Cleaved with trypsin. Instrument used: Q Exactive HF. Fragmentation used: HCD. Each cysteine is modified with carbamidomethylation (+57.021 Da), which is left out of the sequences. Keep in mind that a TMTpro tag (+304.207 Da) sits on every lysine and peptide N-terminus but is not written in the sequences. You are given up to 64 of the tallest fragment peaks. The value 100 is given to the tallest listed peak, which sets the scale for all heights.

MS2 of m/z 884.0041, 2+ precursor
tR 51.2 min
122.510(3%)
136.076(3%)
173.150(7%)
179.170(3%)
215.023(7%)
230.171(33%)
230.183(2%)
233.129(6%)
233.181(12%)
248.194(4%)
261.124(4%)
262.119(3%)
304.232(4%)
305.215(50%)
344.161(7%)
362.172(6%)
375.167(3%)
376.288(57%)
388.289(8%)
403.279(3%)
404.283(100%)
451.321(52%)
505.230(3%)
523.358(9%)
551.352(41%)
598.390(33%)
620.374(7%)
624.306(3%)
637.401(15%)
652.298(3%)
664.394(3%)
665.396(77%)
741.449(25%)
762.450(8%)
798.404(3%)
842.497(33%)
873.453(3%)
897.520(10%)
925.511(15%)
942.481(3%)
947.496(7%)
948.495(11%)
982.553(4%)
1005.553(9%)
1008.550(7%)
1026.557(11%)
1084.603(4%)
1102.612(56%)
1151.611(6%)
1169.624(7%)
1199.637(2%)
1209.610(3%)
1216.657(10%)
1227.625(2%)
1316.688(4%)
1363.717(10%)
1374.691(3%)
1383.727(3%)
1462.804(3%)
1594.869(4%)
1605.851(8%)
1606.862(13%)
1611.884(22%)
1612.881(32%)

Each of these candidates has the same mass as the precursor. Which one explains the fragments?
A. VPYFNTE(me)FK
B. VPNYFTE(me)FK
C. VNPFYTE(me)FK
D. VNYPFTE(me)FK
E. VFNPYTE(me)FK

Answer: E, VFNPYTE(me)FK.

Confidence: 90%
Marked peaks: y1 451.321; y2 598.390; y3 741.449; y4 842.497; y5 1005.553; y6 1102.612; y7 1216.657; y8 1363.717; b1 404.283; b2 551.352; b3 665.396; b4 762.450; b5 925.511; b6 1026.557; b7 1169.624; b8 1316.688; y6-H2O 1084.603; y7-NH3 1199.637; b6-H2O 1008.550; b7-H2O 1151.611; a1 376.288; a2 523.358; a3 637.401; a5 897.520; internal-PY-CO 233.129; internal-PY 261.124; internal-FN 262.119; internal-PYT-H2O 344.161; internal-PYT 362.172; internal-NPY 375.167; internal-PYTE(me) 505.230; internal-PYTE(me)F 652.298; imm(Y) 136.076; intact tag 305.215